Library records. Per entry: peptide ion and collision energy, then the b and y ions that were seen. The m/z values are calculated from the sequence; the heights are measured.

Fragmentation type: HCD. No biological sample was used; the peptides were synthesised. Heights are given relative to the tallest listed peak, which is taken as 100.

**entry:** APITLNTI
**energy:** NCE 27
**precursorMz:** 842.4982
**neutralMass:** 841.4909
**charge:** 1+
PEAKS
- 169.097 [24.24] [b_2]
- 233.150 [9.09] [y_2]
- 282.181 [39.40] [b_3]
- 347.193 [15.15] [y_3]
- 383.229 [81.84] [b_4]
- 460.277 [6.06] [y_4]
- 496.313 [66.65] [b_5]
- 561.324 [39.40] [y_5]
- 610.356 [60.60] [b_6]
- 711.404 [100.00] [b_7]
- 771.461 [12.12] [y_7]

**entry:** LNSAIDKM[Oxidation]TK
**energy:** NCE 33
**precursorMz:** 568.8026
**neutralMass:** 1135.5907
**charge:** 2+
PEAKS
- 147.113 [38.99] [y_1]
- 228.134 [75.00] [b_2]
- 248.160 [16.00] [y_2]
- 315.166 [22.00] [b_3]
- 376.205 [11.00] [y_6++]
- 386.203 [16.00] [b_4]
- 395.196 [31.01] [y_3]
- 411.723 [17.00] [y_7++]
- 455.239 [54.00] [y_8++]
- 495.750 [9.00] [b_9++]
- 512.261 [60.01] [y_9++]
- 523.291 [52.00] [y_4]
- 638.318 [66.99] [y_5]
- 751.402 [73.00] [y_6]
- 822.439 [46.00] [y_7]
- 909.471 [100.00] [y_8]
- 990.492 [11.00] [b_9]
- 1023.514 [28.00] [y_9]

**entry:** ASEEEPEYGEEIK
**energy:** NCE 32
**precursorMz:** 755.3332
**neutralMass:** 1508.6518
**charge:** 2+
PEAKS
- 147.113 [6.00] [y_1]
- 159.076 [12.00] [b_2]
- 260.197 [8.00] [y_2]
- 288.119 [10.00] [b_3]
- 389.239 [5.00] [y_3]
- 417.162 [13.00] [b_4]
- 482.735 [17.00] [y_8++]
- 518.282 [4.00] [y_4]
- 546.204 [5.00] [b_5]
- 575.304 [20.00] [y_5]
- 738.367 [21.00] [y_6]
- 867.409 [7.00] [y_7]
- 964.462 [100.00] [y_8]
- 1093.505 [12.00] [y_9]
- 1222.547 [9.00] [y_10]
- 1351.590 [2.00] [y_11]

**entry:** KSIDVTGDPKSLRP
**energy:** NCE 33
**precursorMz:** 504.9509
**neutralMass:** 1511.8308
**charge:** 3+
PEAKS
- 116.071 [7.00] [y_1]
- 216.134 [3.00] [b_2]
- 272.172 [2.00] [y_2]
- 300.695 [8.00] [y_5++]
- 329.218 [2.00] [b_3]
- 349.221 [100.00] [y_6++]
- 385.256 [3.00] [y_3]
- 435.246 [2.00] [y_8++]
- 444.245 [5.00] [b_4]
- 472.288 [52.98] [y_4]
- 485.769 [8.00] [y_9++]
- 535.304 [4.00] [y_10++]
- 543.314 [7.00] [b_5]
- 592.817 [11.00] [y_11++]
- 644.361 [3.00] [b_6]
- 649.359 [8.00] [y_12++]
- 692.875 [15.00] [y_13++]
- 697.436 [22.00] [y_6]
- 812.462 [2.00] [y_7]
- 816.410 [30.00] [b_8]
- 869.484 [5.00] [y_8]
- 970.532 [8.00] [y_9]
- 1069.600 [1.00] [y_10]
- 1184.627 [3.00] [y_11]

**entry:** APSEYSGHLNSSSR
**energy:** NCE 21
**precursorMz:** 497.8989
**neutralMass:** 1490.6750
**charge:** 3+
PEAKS
- 169.097 [14.70] [b_2]
- 256.129 [2.94] [b_3]
- 385.172 [2.94] [b_4]
- 400.704 [1.47] [y_7++]
- 415.177 [5.88] [b_8++]
- 429.215 [2.94] [y_8++]
- 471.719 [4.41] [b_9++]
- 472.731 [11.76] [y_9++]
- 528.741 [2.94] [b_10++]
- 550.258 [10.29] [y_5]
- 554.263 [27.93] [y_10++]
- 618.784 [10.29] [y_11++]
- 662.300 [100.00] [y_12++]
- 710.826 [14.70] [y_13++]
- 829.348 [1.47] [b_8]

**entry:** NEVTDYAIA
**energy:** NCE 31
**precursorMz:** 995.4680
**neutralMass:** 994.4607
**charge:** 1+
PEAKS
- 244.093 [100.00] [b_2]
- 343.161 [83.01] [b_3]
- 444.209 [20.00] [b_4]
- 559.236 [23.00] [b_5]
- 722.299 [23.00] [b_6]
- 793.336 [22.00] [b_7]

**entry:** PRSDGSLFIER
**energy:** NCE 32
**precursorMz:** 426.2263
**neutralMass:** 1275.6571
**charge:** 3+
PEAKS
- 175.119 [33.01] [y_1]
- 209.126 [2.00] [y_3++]
- 228.614 [2.00] [b_4++]
- 254.161 [5.00] [b_2]
- 257.124 [2.00] [b_5++]
- 282.661 [6.00] [y_4++]
- 300.640 [3.00] [b_6++]
- 304.162 [35.01] [y_2]
- 341.193 [1.00] [b_3]
- 417.246 [81.98] [y_3]
- 456.220 [14.00] [b_4]
- 513.242 [15.00] [b_5]
- 564.314 [100.00] [y_4]
- 600.274 [62.99] [b_6]
- 677.398 [9.00] [y_5]
- 713.358 [31.01] [b_7]
- 860.426 [5.00] [b_8]

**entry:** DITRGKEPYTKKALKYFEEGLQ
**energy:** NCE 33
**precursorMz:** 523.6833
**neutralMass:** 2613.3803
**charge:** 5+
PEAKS
- 147.076 [100.00] [y_1]
- 229.118 [9.52] [b_2]
- 260.160 [7.14] [y_2]
- 400.717 [13.10] [b_7++]
- 449.243 [4.76] [b_8++]
- 473.265 [3.57] [b_12+++]
- 485.273 [2.38] [y_12+++]
- 486.267 [3.57] [b_4]
- 496.944 [2.38] [b_13+++]
- 530.775 [4.76] [b_9++]
- 534.638 [1.19] [b_14+++]
- 543.289 [3.57] [b_5]
- 573.310 [3.57] [y_14+++]
- 577.337 [2.38] [b_15+++]
- 581.299 [5.95] [b_10++]
- 631.691 [3.57] [b_16+++]
- 645.346 [11.90] [b_11++]
- 663.359 [2.38] [y_11++]
- 671.383 [10.71] [b_6]
- 680.714 [5.95] [b_17+++]
- 691.374 [3.57] [y_17+++]
- 709.394 [4.76] [b_12++]
- 723.728 [8.33] [b_18+++]
- 727.406 [3.57] [y_12++]
- 744.912 [3.57] [b_13++]
- 785.750 [29.76] [b_20+++]
- 800.426 [14.28] [b_7]
- 801.454 [9.52] [b_14++]
- 865.502 [2.38] [b_15++]
- 1060.542 [2.38] [b_9]

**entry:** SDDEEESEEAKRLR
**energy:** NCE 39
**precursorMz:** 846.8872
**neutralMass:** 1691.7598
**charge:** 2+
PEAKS
- 175.119 [96.00] [y_1]
- 203.066 [52.00] [b_2]
- 288.203 [32.01] [y_2]
- 318.093 [100.00] [b_3]
- 444.304 [9.00] [y_3]
- 447.136 [20.00] [b_4]
- 451.264 [7.00] [y_7++]
- 494.780 [48.00] [y_8++]
- 559.302 [31.01] [y_9++]
- 572.399 [6.00] [y_4]
- 576.178 [10.00] [b_5]
- 623.823 [34.01] [y_10++]
- 643.436 [18.99] [y_5]
- 688.344 [79.98] [y_11++]
- 745.858 [64.99] [y_12++]
- 772.479 [15.00] [y_6]
- 803.371 [7.00] [y_13++]
- 901.521 [9.00] [y_7]
- 988.553 [16.00] [y_8]
- 1117.596 [8.00] [y_9]

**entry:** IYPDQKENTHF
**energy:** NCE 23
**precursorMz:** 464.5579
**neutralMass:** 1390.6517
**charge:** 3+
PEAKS
- 277.155 [10.00] [b_2]
- 452.220 [4.00] [y_7++]
- 509.733 [2.00] [y_8++]
- 558.259 [100.00] [y_9++]
- 639.791 [10.00] [y_10++]

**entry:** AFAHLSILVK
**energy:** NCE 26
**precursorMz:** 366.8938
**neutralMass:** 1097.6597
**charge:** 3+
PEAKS
- 147.113 [40.99] [y_1]
- 180.136 [1.00] [y_3++]
- 219.113 [15.00] [b_2]
- 246.181 [23.00] [y_2]
- 314.166 [1.00] [b_6++]
- 359.265 [15.00] [y_3]
- 405.266 [100.00] [y_7++]
- 427.209 [5.00] [b_4]
- 440.784 [98.00] [y_8++]
- 472.349 [9.00] [y_4]
- 514.319 [68.02] [y_9++]
- 540.293 [2.00] [b_5]
- 559.381 [32.01] [y_5]
- 627.325 [7.00] [b_6]
- 672.465 [49.00] [y_6]
- 740.409 [3.00] [b_7]
- 809.524 [10.00] [y_7]
- 853.493 [2.00] [b_8]
- 880.561 [2.00] [y_8]

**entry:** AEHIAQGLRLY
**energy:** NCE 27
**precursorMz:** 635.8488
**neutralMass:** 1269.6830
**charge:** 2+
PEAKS
- 182.081 [20.84] [y_1]
- 201.087 [4.17] [b_2]
- 295.165 [4.17] [y_2]
- 338.146 [54.15] [b_3]
- 451.230 [22.91] [b_4]
- 488.770 [20.84] [b_9++]
- 522.267 [12.50] [b_5]
- 535.809 [79.15] [y_9++]
- 545.312 [18.75] [b_10++]
- 600.330 [4.17] [y_10++]
- 621.372 [22.91] [y_5]
- 650.326 [8.33] [b_6]
- 749.430 [27.08] [y_6]
- 820.468 [100.00] [y_7]
- 933.552 [39.58] [y_8]
- 1070.611 [4.17] [y_9]

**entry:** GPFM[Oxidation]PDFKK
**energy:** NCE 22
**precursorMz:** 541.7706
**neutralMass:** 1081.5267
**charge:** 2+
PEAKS
- 147.113 [23.00] [y_1]
- 155.081 [20.00] [b_2]
- 275.208 [7.00] [y_2]
- 302.150 [18.99] [b_3]
- 422.276 [29.00] [y_3]
- 449.185 [62.99] [b_4]
- 464.733 [24.00] [y_7++]
- 513.260 [23.00] [y_8++]
- 537.303 [2.00] [y_4]
- 634.356 [100.00] [y_5]
- 661.265 [18.99] [b_6]
- 781.391 [30.00] [y_6]
- 808.333 [9.00] [b_7]
- 928.460 [27.00] [y_7]
- 936.428 [25.00] [b_8]